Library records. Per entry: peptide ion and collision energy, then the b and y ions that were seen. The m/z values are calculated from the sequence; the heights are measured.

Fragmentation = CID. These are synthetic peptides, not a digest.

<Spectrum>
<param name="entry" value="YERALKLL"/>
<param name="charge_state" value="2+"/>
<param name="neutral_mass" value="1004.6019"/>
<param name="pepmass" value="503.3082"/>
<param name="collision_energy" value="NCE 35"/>
<mz>245.186 357.255 373.281 381.219 437.761 449.214 486.365 633.336 713.503 761.430 874.515</mz>
<rel>100 50 40 80 999 20 30 110 20 360 20</rel>
<annotation>"y2" "y6^2+" "y3" "b6^2+" "b7^2+" "b3" "y4" "b5" "y6" "b6" "b7"</annotation>
</Spectrum>

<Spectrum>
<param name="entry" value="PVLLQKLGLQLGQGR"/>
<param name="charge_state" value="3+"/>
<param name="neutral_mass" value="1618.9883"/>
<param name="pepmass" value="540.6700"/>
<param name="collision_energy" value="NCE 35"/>
<mz>197.128 310.213 417.220 423.297 471.280 530.305 535.327 551.355 599.357 602.395 655.899 658.363 712.441 761.975 828.469 941.553</mz>
<rel>70 70 110 40 10 70 40 30 150 40 310 30 999 90 30 20</rel>
<annotation>"b2" "b3" "y4" "b4" "y9^2+" "y5" "y10^2+" "b5" "y11^2+" "b11^2+" "y12^2+" "y6" "y13^2+" "y14^2+" "y8" "y9"</annotation>
</Spectrum>

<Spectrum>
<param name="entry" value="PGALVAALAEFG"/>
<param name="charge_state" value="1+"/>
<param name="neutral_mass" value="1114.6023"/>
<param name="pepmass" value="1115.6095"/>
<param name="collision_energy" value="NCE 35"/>
<mz>339.203 438.271 509.308 580.345 678.346 693.429 764.466 777.414 893.509 1040.578</mz>
<rel>20 80 100 190 20 350 380 20 869 999</rel>
<annotation>"b4" "b5" "b6" "b7" "y7" "b8" "b9" "y8" "b10" "b11"</annotation>
</Spectrum>

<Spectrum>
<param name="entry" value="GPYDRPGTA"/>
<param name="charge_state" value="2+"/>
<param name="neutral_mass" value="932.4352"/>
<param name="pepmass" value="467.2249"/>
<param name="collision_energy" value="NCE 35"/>
<mz>155.081 191.103 318.145 345.177 372.177 390.188 422.701 433.172 438.714 501.278 589.273 616.305 686.326 743.347 779.368 844.395</mz>
<rel>180 30 220 480 30 260 999 180 390 280 589 749 10 60 739 20</rel>
<annotation>"b2" "y2" "b3" "y4" "b7^2+" "y7^2+" "b8^2+" "b4" "y8^2+" "y5" "b5" "y6" "b6" "b7" "y7" "b8"</annotation>
</Spectrum>

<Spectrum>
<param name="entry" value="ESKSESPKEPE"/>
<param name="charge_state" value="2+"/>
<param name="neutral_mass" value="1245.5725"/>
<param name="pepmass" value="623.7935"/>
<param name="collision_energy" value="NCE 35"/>
<mz>245.113 345.177 374.156 432.209 501.741 502.251 515.756 550.267 559.272 561.251 599.304 648.284 686.336 745.336 815.378 873.431 902.410 1002.474 1030.505</mz>
<rel>999 30 40 50 140 60 60 400 240 120 350 100 220 20 70 340 330 939 10</rel>
<annotation>"y2" "b3" "y3" "b4" "b9^2+" "y4" "y9^2+" "b10^2+" "y10^2+" "b5" "y5" "b6" "y6" "b7" "y7" "b8" "y8" "b9" "y9"</annotation>
</Spectrum>

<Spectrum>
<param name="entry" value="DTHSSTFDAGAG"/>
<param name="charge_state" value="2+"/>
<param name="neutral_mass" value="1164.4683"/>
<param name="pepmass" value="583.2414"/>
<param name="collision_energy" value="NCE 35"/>
<mz>204.098 275.135 315.130 354.141 390.162 441.173 446.178 475.204 481.696 510.207 525.728 528.205 537.230 545.725 629.253 725.310 776.321 812.342 891.348 962.385 1019.406</mz>
<rel>40 20 20 10 30 60 20 30 50 300 70 310 829 999 30 50 90 30 100 170 150</rel>
<annotation>"y3" "y4" "b6^2+" "b3" "y5" "b4" "b8^2+" "y10^2+" "b9^2+" "b10^2+" "y11^2+" "b5" "y6" "b11^2+" "b6" "y8" "b7" "y9" "b8" "b9" "b10"</annotation>
</Spectrum>

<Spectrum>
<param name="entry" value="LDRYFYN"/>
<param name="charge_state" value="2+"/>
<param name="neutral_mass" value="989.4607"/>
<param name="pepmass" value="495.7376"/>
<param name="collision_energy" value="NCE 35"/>
<mz>229.118 296.124 348.179 381.682 385.219 429.711 439.196 443.193 548.283 606.256 695.351 762.357 858.414 877.384</mz>
<rel>30 300 20 20 60 130 30 50 90 40 480 80 999 40</rel>
<annotation>"b2" "y2" "b5^2+" "y5^2+" "b3" "b6^2+" "y6^2+" "y3" "b4" "y4" "b5" "y5" "b6" "y6"</annotation>
</Spectrum>

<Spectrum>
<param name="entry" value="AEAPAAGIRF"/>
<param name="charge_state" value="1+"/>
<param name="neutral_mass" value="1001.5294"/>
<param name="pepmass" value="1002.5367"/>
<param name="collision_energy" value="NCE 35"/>
<mz>511.251 563.330 568.273 681.357 731.420 802.457 837.458</mz>
<rel>10 10 10 30 50 999 150</rel>
<annotation>"b6" "y5" "b7" "b8" "y7" "y8" "b9"</annotation>
</Spectrum>